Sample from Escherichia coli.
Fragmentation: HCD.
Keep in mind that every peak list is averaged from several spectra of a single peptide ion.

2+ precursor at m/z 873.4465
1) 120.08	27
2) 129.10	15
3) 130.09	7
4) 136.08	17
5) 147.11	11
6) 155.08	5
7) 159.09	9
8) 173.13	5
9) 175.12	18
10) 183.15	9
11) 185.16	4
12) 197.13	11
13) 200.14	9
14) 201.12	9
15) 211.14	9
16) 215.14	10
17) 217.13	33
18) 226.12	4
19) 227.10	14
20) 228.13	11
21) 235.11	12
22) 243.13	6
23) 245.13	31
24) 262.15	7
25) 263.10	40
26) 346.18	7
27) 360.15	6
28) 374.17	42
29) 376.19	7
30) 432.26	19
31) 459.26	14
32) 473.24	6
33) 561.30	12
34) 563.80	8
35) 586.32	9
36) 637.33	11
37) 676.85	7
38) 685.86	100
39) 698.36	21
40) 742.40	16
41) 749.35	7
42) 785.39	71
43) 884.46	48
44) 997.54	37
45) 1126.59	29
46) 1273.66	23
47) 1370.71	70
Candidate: FDIPFELVSHEGLSR, 99%
Formula: C80H120N20O24
Theoretical neutral mass: 1744.8784 Da
Intensity explained: 84%
Assigned peaks: y12++ = 685.86; y7 = 785.39; y12 = 1370.71; y8 = 884.46; internal PFE = 374.17; b2 = 263.10; y9 = 997.54; internal PF-CO = 217.13; internal PF = 245.13; y10 = 1126.59; imm. F = 120.08; y11 = 1273.66; y6 = 698.36; y4 = 432.26; y1 = 175.12; y13++ = 742.40; y5 = 561.30; a2 = 235.11; y11++ = 637.33; internal EL-CO = 215.14; internal IP = 211.14; internal IP-CO = 183.15; internal PFELV = 586.32; internal LS = 201.12; y10++ = 563.80; y2 = 262.15; b3 = 376.19; y12-H2O++ = 676.85; b6 = 749.35; b4 = 473.24; internal EL = 243.13; internal LS-CO = 173.13